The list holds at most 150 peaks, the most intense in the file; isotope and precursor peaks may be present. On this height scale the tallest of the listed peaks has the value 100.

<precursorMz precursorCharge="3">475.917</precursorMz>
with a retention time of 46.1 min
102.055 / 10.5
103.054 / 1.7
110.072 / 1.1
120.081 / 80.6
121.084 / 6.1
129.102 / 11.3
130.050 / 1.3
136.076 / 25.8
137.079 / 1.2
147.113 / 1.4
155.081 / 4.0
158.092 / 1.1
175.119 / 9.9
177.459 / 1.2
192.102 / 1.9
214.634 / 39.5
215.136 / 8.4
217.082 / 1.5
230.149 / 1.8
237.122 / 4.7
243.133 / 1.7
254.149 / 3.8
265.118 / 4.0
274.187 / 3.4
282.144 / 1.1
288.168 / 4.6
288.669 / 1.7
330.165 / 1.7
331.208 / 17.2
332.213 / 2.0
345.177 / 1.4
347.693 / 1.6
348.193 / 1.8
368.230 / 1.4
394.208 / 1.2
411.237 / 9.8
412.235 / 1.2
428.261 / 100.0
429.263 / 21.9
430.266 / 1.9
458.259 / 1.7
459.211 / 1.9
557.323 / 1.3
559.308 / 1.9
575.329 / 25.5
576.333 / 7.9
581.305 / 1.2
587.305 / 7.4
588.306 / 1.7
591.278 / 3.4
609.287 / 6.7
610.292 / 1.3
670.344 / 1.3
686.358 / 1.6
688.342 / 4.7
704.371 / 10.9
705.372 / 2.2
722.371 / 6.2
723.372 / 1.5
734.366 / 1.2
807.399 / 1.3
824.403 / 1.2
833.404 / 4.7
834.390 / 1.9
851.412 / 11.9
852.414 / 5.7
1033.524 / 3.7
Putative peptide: YTKSELEFPGVR (0.99)
PTMs: none
Elemental formula: C65H100N16O20
Monoisotopic mass: 1424.7300 Da
Explained intensity: 90%
Bonds covered: 9 of 11
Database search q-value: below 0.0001
Neutral mass: 1424.729 Da
Matched peaks:
102.06 imm(E)
120.08 imm(F)
121.08 imm(F) isotope
136.08 imm(Y)
137.08 imm(Y) isotope
155.08 internal PG
158.09 y1-NH3
175.12 y1
214.63 y4++
215.14 y4++ isotope
217.08 internal SE
230.15 internal TK
237.12 a2
243.13 internal EL
254.15 internal PGV
265.12 b2
274.19 y2
288.17 y5++
288.67 y5++ isotope
330.17 internal SEL
331.21 y3
332.21 y3 isotope
345.18 internal KSE
411.24 y4-NH3
428.26 y4
429.26 y4 isotope
430.27 y4 2nd isotope
458.26 internal KSEL
575.33 y5
576.33 y5 isotope
591.28 b5-H2O
609.29 b5
610.29 b5 isotope
686.36 y6-H2O
704.37 y6
705.37 y6 isotope
722.37 b6
723.37 b6 isotope
833.40 b7-H2O
834.39 b7-NH3
851.41 b7
852.41 b7 isotope
1033.52 y9

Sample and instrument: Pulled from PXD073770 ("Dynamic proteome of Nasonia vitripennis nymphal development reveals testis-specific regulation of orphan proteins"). organism=Nasonia vitripennis. Proteolysis: trypsin. Instrument used: Q Exactive HF.